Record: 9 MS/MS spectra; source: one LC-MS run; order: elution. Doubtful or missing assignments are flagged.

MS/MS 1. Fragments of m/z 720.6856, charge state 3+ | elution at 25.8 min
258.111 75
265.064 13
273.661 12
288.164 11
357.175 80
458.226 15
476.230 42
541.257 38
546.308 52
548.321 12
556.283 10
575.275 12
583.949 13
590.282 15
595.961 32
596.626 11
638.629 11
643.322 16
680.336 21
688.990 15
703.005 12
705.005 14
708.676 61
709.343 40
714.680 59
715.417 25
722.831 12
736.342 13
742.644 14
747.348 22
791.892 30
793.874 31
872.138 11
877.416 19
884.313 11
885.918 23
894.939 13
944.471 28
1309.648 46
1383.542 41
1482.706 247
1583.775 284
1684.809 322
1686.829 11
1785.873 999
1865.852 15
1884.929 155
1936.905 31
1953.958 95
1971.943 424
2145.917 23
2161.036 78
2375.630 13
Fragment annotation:
b3-H2O: 258.111
y5²⁺: 273.661
b4-H2O: 357.175
b5-H2O: 458.226
b5: 476.230
y5: 546.308
y6-NH3: 643.322
precursor-NH3³⁺: 714.680
b8-H2O: 747.348
y16²⁺: 791.892
b18: 1684.809
y20-NH3: 1953.958
Best candidate: STSVTTTSSASVTTTSNASGRR with an M+1 precursor (possible, 40%); alternatively STSVTTTSSASVTTTSN[+0.9840]ASGRR (unlikely, 15%)

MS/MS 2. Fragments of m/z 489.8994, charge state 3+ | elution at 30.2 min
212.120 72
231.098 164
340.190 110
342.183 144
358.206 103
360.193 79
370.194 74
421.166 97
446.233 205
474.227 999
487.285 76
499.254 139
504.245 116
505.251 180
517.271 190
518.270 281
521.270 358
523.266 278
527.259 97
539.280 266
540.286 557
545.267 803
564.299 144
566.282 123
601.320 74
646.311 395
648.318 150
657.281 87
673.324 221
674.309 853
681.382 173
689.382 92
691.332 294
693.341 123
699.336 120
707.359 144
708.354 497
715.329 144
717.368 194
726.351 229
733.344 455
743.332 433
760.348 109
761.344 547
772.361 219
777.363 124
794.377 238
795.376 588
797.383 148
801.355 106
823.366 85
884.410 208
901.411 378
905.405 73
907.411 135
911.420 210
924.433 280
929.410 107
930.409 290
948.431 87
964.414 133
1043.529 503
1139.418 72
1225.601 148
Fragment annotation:
y3: 358.206
a4: 446.233
b4: 474.227
y4-NH3: 504.245
a5: 517.271
y4: 521.270
b5-H2O: 527.259
b5: 545.267
a6: 646.311
b6-NH3: 657.281
b6: 674.309
y5: 707.359
a7: 733.344
b7-H2O: 743.332
b7: 761.344
y6-NH3: 777.363
y6: 794.377
y7-H2O: 905.405
b8-H2O: 929.410
b8-NH3: 930.409
Best candidate: SRTEAESWYQT[-18.0106]K (probable, 85%)
Molecular formula: C64H94N18O22
Mass error: -1.8 ppm
Cleavages seen: 6 of 11
Species: Homo sapiens

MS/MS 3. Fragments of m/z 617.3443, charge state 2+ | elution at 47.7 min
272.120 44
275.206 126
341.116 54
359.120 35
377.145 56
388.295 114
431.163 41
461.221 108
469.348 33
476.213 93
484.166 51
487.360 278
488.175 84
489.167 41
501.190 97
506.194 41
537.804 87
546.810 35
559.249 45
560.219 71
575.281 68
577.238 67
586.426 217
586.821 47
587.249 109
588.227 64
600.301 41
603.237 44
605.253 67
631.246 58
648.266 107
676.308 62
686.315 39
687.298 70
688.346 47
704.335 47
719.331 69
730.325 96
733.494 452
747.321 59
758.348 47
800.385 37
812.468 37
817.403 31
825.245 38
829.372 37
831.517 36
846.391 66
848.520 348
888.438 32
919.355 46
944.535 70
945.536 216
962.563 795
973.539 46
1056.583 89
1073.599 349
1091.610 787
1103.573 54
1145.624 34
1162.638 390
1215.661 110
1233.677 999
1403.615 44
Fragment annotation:
b3: 272.120
y2: 275.206
int(END): 359.120
int(NDF): 377.145
y3: 388.295
y4-H2O: 469.348
int(NDFV): 476.213
b5-NH3: 484.166
y4: 487.360
b5: 501.190
y9-NH3²⁺: 537.804
y5: 586.426
b6-NH3: 631.246
b6: 648.266
a7: 719.331
y6: 733.494
b7: 747.321
b8-NH3: 829.372
b8: 846.391
y7: 848.520
y8-NH3: 945.536
y8: 962.563
y9-H2O: 1073.599
y9: 1091.610
y10-NH3: 1145.624
y10: 1162.638
precursor: 1233.677
Best candidate: AAENDFVVLKK (confident, 99%)
Molecular formula: C56H92N14O17
Mass error: -2.0 ppm
Cleavages seen: 9 of 10
Species: Homo sapiens

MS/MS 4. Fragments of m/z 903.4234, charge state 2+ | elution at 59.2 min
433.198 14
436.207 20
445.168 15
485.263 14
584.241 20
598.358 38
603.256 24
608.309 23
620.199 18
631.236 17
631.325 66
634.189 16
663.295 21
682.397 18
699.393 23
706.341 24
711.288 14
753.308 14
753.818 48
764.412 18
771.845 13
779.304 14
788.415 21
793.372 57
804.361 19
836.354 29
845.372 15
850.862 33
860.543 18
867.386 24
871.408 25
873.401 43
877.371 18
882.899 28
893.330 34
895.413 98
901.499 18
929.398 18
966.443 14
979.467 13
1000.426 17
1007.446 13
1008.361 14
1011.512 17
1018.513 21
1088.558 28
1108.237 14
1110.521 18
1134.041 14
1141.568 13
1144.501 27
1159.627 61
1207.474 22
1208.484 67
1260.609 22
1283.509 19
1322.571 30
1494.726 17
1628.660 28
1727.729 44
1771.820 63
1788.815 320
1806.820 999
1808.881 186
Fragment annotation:
b5: 485.263
b6: 598.358
b7: 699.393
y13²⁺: 753.818
y7: 893.330
y8: 1008.361
y10: 1208.484
Best candidate: TVVGQITVDM[+31.9898]M[+15.9949]YGGMR (unlikely, 20%); alternatively TVVGQITVDM[+31.9898]MYGGM[+15.9949]R (unlikely, 10%); alternatively TVVGQITVDMM[+15.9949]YGGM[+31.9898]R (unlikely, 10%)

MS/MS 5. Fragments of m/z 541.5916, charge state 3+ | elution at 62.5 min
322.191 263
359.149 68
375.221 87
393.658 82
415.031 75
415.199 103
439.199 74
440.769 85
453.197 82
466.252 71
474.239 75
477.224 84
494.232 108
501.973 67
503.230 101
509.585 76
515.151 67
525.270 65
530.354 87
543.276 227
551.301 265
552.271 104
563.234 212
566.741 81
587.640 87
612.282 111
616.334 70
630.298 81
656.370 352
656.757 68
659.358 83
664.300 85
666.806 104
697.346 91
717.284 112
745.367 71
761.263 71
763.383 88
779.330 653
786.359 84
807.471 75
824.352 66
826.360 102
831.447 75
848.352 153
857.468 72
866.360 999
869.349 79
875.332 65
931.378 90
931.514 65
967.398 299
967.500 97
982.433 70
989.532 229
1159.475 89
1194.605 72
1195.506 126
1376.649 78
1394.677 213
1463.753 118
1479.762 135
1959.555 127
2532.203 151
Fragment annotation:
y2: 322.191
y4: 494.232
b5-H2O: 525.270
b5: 543.276
b6: 656.370
y6: 664.300
y14-H2O²⁺: 745.367
y7: 779.330
y8-H2O: 848.352
y8: 866.360
y9: 967.398
y11: 1195.506
y13-H2O: 1376.649
y13: 1394.677
Best candidate: DLAKDITSDT[-18.0106]SGDFR (possible, 45%); alternatively DLAKDITSDTS[-18.0106]GDFR (unlikely, 30%); alternatively DLAKDITSD[-18.0106]TSGDFR (unlikely, 10%)
Species: Homo sapiens

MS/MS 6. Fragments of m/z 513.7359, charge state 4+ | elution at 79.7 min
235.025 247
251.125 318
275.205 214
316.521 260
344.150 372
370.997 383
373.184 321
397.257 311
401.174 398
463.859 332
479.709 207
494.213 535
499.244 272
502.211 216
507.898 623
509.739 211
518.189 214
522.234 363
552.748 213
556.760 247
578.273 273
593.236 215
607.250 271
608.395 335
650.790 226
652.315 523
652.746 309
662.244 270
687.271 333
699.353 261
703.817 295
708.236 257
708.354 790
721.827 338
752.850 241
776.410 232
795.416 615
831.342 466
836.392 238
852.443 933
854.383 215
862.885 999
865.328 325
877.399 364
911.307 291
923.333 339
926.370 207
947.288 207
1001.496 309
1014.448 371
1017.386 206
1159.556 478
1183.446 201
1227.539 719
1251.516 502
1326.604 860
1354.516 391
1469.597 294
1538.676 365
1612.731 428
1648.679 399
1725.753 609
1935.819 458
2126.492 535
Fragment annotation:
y3: 397.257
y6: 795.416
y7: 852.443
y15-NH3²⁺: 854.383
y15²⁺: 862.885
y10: 1227.539
y11: 1326.604
b14: 1469.597
y13: 1538.676
y17-NH3: 1935.819
Best candidate: VDIDAPDVDVHGPDWHLK with an aluminium ion in place of three protons (+23.958 Da) (unlocalised) (possible, 40%)

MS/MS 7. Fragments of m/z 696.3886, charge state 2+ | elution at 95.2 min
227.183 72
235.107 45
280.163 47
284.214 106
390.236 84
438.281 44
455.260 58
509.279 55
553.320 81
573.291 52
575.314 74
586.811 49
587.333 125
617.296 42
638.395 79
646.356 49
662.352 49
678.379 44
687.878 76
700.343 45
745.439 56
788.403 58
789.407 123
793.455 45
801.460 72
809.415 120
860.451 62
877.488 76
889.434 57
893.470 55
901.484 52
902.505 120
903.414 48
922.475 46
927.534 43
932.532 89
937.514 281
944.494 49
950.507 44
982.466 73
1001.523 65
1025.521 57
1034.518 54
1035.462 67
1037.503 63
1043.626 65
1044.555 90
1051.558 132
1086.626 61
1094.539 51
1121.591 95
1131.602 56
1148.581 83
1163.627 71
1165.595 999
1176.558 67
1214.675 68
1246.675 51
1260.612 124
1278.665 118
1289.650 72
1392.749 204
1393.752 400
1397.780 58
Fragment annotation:
b4: 455.260
b9²⁺: 509.279
y6: 662.352
precursor-NH3²⁺: 687.878
b7: 801.460
y7: 809.415
y8: 937.514
y9-NH3: 1034.518
y9: 1051.558
y10-NH3: 1148.581
y10: 1165.595
y11: 1278.665
Best candidate: LLNNKFAS[-18.0106]FIDK (possible, 50%); alternatively LLNNKFASFID[-18.0106]K (unlikely, 35%)
Species: Homo sapiens

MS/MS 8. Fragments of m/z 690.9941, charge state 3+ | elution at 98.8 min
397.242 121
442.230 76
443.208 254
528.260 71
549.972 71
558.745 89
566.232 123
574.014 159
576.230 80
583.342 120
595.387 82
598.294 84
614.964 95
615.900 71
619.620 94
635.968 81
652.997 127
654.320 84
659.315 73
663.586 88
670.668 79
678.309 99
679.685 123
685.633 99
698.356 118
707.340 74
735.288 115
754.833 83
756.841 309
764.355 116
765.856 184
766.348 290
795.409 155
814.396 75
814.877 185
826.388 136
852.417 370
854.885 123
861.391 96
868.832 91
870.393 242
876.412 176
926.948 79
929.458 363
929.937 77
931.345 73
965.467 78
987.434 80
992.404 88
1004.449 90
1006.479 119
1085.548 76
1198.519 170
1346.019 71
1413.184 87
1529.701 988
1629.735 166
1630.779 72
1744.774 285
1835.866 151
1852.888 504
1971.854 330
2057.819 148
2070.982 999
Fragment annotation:
b4: 443.208
y5: 698.356
y13-NH3²⁺: 756.841
y6: 795.409
y14²⁺: 814.877
y7: 852.417
b9: 992.404
y13: 1529.701
y17: 1971.854
Best candidate: VDIDVPDVDVQGPDWHLK, carrying an aluminium ion in place of three protons (+23.958 Da) at an undetermined site (possible, 40%)

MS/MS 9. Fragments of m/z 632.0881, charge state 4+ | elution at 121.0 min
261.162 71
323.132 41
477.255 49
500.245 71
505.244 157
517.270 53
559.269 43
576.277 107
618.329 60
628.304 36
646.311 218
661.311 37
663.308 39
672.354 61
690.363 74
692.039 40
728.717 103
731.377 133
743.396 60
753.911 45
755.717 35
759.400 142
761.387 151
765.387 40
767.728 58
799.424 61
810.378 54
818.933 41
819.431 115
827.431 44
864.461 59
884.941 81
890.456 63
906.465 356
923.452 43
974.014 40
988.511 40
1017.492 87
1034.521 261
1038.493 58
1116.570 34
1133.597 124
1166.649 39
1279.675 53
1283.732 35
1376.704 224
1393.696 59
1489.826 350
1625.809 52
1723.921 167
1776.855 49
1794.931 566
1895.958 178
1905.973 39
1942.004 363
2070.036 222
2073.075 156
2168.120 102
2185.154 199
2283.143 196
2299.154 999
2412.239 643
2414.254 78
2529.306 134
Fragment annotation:
y4-NH3: 500.245
y4: 517.270
y5-H2O: 628.304
y5: 646.311
y18³⁺: 728.717
y6: 759.400
y13²⁺: 818.933
y7: 906.465
y8-NH3: 1017.492
y8: 1034.521
y9-NH3: 1116.570
y9: 1133.597
y11: 1376.704
y14: 1723.921
y15: 1794.931
y16: 1942.004
y19: 2299.154
y20: 2412.239
Best candidate: LLN[+0.9840]NKFASFIDKVQFLEQQNK (possible, 40%); alternatively LLNN[+0.9840]KFASFIDKVQFLEQQNK (unlikely, 35%); alternatively LLNNKFASFIDKVQFLEQQNK with an M+1 precursor (unlikely, 10%)
Species: Homo sapiens

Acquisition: The sample was obtained from Homo sapiens. The study examines protein persulfidation and total proteome changes in esophageal epithelium across healthy squamous, reflux-exposed (GERD) and metaplastic (Barrett's esophagus) tissue from patients. Experimental models altering hydrogen sulfide levels are also used. Recorded for this sample: material: esophageal biopsy. The enzyme used for digestion was trypsin. The instrument used was timsTOF Pro 2.